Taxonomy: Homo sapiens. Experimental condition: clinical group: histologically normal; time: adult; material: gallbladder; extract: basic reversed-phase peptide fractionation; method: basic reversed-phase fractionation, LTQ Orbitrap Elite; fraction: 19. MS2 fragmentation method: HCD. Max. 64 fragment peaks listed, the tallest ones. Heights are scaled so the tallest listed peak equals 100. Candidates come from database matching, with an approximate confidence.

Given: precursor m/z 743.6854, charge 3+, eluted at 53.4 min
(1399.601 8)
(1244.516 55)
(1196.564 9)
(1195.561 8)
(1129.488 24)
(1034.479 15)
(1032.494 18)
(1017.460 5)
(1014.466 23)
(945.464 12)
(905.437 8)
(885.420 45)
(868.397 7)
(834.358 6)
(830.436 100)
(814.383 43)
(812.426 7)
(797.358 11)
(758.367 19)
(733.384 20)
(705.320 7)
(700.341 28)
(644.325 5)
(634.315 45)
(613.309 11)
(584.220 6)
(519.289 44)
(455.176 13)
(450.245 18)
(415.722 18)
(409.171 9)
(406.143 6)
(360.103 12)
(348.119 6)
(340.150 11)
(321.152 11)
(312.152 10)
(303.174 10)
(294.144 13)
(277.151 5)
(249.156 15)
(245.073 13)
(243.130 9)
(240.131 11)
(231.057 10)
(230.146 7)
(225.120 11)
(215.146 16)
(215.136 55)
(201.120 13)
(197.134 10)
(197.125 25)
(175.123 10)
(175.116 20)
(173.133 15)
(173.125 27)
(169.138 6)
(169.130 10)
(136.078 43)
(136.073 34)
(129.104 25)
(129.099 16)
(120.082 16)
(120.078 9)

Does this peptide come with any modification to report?
No, nothing to report.

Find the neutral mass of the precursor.
The neutral mass is 2228.034 Da, from (m/z − 1.00728) × 3.

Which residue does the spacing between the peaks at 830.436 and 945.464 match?
Taking the difference yields 115.028, in agreement with aspartate (D), residue mass 115.027.

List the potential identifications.
TVEKADNFEYSDPVDGSISR
Match probability: 99%

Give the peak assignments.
{"y5+": 519.289, "y6+": 634.315, "y7+": 733.384, "y8+": 830.436, "y8++": 415.722, "y9+": 945.464, "y10+": 1032.494, "y11+": 1195.561, "b6+": 644.325, "b7+": 758.367, "b8+": 905.437, "b9+": 1034.479, "b12+": 1399.601, "y8-H2O+": 812.426, "b3-H2O+": 312.152, "b9-NH3+": 1017.460, "imm(F)": 120.082, "imm(Y)": 136.078, "y11+ iso1": 1196.564}

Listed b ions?
b6, b7, b8, b9 and b12.

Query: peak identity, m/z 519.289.
m/z 519.289 is y5+: the last 5 residues (GSISR), charge 1+.

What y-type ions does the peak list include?
y5, y6, y7, y8, y9, y10 and y11.

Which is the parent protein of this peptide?
Phosphoglucomutase-1 (PGM1, P36871), residues 467 to 486.